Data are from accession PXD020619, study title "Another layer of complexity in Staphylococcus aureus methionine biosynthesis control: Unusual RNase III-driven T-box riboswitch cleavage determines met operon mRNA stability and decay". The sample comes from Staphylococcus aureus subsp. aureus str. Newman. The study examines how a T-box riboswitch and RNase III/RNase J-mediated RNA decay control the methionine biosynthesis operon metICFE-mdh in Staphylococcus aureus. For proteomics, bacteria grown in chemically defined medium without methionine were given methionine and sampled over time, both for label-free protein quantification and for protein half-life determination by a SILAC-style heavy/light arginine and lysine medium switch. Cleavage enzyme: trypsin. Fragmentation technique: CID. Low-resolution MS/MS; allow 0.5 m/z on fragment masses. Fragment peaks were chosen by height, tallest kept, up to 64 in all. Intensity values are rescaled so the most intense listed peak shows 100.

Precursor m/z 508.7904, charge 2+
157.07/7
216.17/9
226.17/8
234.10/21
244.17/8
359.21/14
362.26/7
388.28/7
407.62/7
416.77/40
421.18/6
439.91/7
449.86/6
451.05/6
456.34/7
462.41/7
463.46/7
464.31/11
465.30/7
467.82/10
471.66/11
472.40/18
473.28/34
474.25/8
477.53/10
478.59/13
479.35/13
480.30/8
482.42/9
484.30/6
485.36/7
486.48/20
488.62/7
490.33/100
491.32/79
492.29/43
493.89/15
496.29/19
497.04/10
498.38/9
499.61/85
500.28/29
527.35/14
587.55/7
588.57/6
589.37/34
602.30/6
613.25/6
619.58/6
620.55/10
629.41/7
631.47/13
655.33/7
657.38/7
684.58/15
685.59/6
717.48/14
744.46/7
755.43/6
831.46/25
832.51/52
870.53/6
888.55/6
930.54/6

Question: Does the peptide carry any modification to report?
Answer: No modification to report.

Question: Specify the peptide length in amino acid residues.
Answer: 9 residues long.

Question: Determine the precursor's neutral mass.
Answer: 1015.566 Da, which is the difference m/z − 1.00728 multiplied by 2.

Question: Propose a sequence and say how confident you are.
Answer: AIDKVQQSK 99%

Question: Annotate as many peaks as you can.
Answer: 216.17 is y2-H2O, 234.10 is y2, 359.21 is y6++, 362.26 is y3, 416.77 is y7++, 464.31 is y8-H2O++, 473.28 is y8++, 490.33 is y4, 499.61 is precursor-H2O++, 527.35 is b5, 589.37 is y5, 655.33 is b6, 717.48 is y6, 755.43 is a7, 832.51 is y7, 870.53 is b8

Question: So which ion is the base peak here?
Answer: At m/z 490.33 the ion is y4, which denotes the last 4 residues (QQSK), charge 1+.